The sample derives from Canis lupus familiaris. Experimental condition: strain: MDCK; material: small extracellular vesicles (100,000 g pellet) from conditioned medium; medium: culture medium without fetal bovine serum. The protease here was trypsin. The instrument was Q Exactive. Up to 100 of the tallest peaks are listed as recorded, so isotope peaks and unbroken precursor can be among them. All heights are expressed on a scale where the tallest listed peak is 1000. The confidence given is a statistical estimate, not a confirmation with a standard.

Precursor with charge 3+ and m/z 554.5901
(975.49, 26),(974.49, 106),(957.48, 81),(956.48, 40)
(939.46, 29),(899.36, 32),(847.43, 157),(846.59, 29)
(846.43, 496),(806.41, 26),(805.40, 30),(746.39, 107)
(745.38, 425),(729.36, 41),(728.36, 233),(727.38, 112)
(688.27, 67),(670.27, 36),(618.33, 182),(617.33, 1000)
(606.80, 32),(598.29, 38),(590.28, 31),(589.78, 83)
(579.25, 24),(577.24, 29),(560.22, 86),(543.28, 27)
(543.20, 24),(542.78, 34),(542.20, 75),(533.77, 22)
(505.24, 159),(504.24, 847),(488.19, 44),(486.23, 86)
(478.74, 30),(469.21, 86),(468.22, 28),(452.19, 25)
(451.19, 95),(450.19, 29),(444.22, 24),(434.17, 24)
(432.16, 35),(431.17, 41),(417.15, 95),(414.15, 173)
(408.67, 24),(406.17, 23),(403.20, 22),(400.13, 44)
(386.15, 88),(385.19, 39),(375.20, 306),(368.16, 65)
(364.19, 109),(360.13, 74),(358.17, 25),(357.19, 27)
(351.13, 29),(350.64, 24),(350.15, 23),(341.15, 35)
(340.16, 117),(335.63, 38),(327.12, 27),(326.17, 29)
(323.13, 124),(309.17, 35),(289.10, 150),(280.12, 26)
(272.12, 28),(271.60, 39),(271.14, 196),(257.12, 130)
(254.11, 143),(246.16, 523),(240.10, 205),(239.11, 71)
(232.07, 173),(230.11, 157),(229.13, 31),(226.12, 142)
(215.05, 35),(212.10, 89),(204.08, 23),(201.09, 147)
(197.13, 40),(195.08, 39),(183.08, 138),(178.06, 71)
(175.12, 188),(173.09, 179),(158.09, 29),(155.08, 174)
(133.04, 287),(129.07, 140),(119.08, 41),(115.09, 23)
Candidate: EAAC[Carbamidomethyl]QQQTQIEEAR
Match confidence: confident
Runners-up: none close
Matched intensity: 74%
Bonds covered: 12 of 13
Residues whose order the peaks leave open: E1-A2
Fragment ions:
- 133.04: imm. C(cam)
- 158.09: y(1)-NH3
- 173.09: a(2)
- 175.12: y(1)
- 183.08: b(2)-H2O
- 201.09: b(2)
- 204.08: internal AC[Carbamidomethyl]-CO
- 212.10: internal QT-H2O
- 229.13: y(2)-NH3
- 230.11: internal QT
- 232.07: internal AC[Carbamidomethyl]
- 246.16: y(2)
- 254.11: b(3)-H2O
- 257.12: internal QQ
- 272.12: b(3)
- 289.10: internal C[Carbamidomethyl]Q
- 309.17: y(5)++
- 357.19: y(3)-H2O
- 358.17: y(3)-NH3
- 360.13: internal AC[Carbamidomethyl]Q
- 364.19: y(6)-H2O++
- 375.20: y(3)
- 385.19: internal QQQ
- 414.15: b(4)-H2O
- 417.15: internal C[Carbamidomethyl]QQ
- 431.17: internal AAC[Carbamidomethyl]Q
- 432.16: b(4)
- 478.74: y(8)-H2O++
- 486.23: y(4)-H2O
- 488.19: internal AC[Carbamidomethyl]QQ
- 504.24: y(4)
- 505.24: y(4) 13C
- 542.20: b(5)-H2O
- 542.78: y(9)-H2O++
- 543.28: y(9)-H2O++ 13C
- 560.22: b(5)
- 606.80: y(10)-H2O++
- 617.33: y(5)
- 618.33: y(5) 13C
- 688.27: b(6)
- 727.38: y(6)-H2O
- 728.36: y(6)-NH3
- 729.36: y(6)-NH3 13C
- 745.38: y(6)
- 746.39: y(6) 13C
- 846.43: y(7)
- 847.43: y(7) 13C
- 899.36: b(8)-H2O
- 956.48: y(8)-H2O
- 974.49: y(8)
- 975.49: y(8) 13C